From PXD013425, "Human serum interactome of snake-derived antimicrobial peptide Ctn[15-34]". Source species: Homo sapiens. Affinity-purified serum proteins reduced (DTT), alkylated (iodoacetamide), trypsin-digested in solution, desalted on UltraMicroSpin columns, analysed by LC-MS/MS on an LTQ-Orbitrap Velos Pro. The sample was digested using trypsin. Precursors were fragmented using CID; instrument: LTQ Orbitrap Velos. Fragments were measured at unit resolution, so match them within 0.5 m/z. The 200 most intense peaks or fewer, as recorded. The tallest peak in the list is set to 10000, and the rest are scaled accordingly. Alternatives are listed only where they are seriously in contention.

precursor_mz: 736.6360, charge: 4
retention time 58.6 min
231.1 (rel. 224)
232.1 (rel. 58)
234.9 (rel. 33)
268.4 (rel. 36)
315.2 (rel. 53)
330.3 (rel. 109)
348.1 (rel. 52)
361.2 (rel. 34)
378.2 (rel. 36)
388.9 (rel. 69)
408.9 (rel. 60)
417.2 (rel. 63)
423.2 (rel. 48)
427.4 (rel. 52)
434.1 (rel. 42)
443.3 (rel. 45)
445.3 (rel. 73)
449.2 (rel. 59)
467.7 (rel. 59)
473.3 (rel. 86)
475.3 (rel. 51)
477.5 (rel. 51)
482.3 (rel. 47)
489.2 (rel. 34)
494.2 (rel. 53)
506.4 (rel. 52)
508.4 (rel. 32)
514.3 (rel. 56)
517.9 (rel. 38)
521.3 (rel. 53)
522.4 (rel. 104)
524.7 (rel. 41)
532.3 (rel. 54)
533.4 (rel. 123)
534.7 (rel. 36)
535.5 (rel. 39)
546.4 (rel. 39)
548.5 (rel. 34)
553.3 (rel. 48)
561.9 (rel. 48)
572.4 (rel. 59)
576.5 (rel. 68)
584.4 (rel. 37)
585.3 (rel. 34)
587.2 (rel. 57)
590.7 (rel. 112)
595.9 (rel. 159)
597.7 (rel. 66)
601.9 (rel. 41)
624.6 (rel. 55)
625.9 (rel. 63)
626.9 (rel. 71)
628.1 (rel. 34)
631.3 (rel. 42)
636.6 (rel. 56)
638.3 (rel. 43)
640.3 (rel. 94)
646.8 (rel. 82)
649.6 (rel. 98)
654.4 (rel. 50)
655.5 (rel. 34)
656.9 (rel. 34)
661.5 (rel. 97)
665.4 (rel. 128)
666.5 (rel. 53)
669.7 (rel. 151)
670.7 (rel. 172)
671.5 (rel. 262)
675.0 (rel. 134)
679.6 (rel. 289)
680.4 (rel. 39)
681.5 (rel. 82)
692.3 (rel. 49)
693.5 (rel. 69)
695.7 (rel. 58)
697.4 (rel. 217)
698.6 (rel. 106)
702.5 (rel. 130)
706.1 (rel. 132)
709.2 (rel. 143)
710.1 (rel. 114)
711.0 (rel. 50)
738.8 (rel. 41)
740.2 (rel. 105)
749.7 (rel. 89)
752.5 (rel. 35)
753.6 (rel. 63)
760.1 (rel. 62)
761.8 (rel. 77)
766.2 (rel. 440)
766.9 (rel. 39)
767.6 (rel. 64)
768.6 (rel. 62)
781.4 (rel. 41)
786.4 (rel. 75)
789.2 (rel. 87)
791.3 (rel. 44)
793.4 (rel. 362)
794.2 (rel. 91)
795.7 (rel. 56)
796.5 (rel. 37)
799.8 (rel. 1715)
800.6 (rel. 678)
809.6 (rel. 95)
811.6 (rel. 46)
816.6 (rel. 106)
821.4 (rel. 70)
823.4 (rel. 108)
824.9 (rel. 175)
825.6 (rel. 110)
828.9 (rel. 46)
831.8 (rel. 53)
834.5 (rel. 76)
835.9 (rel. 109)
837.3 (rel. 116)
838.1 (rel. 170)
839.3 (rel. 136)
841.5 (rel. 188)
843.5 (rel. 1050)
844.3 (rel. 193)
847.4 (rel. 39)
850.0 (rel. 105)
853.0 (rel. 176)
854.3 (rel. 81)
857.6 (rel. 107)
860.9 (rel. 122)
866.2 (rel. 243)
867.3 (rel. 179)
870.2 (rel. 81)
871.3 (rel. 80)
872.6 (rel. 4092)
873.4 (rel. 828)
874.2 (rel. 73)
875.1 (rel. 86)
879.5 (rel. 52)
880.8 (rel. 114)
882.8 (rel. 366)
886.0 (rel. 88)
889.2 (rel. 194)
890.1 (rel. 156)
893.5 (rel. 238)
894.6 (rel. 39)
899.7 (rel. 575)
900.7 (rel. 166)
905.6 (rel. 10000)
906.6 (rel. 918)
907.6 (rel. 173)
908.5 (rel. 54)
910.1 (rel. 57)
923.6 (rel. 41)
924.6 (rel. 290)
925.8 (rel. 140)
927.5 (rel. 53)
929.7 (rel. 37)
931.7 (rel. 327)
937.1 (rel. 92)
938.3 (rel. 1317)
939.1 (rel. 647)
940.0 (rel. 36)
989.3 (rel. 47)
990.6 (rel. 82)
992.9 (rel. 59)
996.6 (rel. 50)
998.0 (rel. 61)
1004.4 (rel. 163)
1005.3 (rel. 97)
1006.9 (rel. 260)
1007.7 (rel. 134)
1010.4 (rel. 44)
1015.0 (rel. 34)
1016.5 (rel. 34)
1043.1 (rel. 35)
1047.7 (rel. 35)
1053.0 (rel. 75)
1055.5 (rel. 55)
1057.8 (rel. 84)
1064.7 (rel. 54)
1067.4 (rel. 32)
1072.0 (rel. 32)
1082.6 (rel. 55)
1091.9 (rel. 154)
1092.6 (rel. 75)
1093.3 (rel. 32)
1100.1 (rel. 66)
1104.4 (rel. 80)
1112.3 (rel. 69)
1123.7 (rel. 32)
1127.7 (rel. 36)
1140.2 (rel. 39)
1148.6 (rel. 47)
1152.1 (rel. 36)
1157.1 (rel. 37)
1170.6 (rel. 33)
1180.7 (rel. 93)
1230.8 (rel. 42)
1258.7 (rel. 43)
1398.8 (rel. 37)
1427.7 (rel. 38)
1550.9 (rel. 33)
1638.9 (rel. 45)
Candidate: MVVSMTLGLHPWIANIDDTQYLAAKR [near certain, 99%]
PTMs: none | Calculated monoisotopic mass: 2942.5147 Da | Precursor error: +0.1 ppm | Intensity explained: 50% | Backbone bonds with an ion: 6 of 25 | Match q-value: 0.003 | From protein: Beta-Ala-His dipeptidase (CNDP1, Q96KN2)
Annotated peaks:
231.1,b2
671.5,y17^3+
799.8,y21^3+
843.5,y22^3+
872.6,y23^3+
882.8,b16^2+
905.6,y24^3+
938.3,y16^2+ or y25^3+
1006.9,y17^2+